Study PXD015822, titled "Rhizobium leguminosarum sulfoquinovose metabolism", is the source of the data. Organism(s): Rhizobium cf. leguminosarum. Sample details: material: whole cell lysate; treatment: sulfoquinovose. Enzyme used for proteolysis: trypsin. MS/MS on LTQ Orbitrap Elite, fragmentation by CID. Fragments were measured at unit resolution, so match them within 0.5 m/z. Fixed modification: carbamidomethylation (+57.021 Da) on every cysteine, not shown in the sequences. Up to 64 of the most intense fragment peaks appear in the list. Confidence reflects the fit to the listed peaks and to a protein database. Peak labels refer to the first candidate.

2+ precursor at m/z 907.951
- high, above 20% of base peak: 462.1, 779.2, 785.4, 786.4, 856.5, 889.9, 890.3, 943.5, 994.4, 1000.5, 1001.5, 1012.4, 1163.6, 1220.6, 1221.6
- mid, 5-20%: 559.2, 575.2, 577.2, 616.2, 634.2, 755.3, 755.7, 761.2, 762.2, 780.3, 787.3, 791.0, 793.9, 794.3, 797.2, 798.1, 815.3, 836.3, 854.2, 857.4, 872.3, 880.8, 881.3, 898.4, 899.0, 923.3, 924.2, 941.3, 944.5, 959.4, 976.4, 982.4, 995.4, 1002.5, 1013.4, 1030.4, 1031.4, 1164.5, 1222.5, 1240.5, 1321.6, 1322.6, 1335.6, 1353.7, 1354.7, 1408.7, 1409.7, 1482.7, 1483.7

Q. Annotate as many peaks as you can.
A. y4 = 462.1 | y5 = 575.2 | y7 = 785.4 | y8 = 856.5 | y9 = 943.5 | y10 = 1000.5 | y11 = 1163.6 | y12 = 1220.6 | y13 = 1321.6 | y14 = 1408.7 | y15^2 = 755.3 | y16^2 = 791.0 | b8 = 815.3 | b9 = 872.3 | b10 = 959.4 | b11 = 1030.4 | b13 = 1240.5 | b14 = 1353.7 | b15 = 1482.7 | y10-H2O = 982.4 | b6-H2O = 577.2 | b7-H2O = 634.2 | b8-H2O = 797.2 | b9-H2O = 854.2 | b10-H2O = 941.3 | b11-H2O = 1012.4 | b14-H2O = 1335.6 | parent-H2O^2 = 899.0 | y7+i = 786.4 | b8-H2O+i = 798.1 | y8+i = 857.4 | y9+i = 944.5 | y10+i = 1001.5 | b11-H2O+i = 1013.4 | b11+i = 1031.4 | y11+i = 1164.5 | y12+i = 1221.6 | y13+i = 1322.6 | b14+i = 1354.7 | y14+i = 1409.7 | b15+i = 1483.7

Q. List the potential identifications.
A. SFATSTGYGSAPLIESAR - 99%

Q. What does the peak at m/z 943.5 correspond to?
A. Peak at m/z 943.5, assigned y9: the last 9 residues (SAPLIESAR), charge 1+.

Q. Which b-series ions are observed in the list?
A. b8, b9, b10, b11, b13, b14 and b15.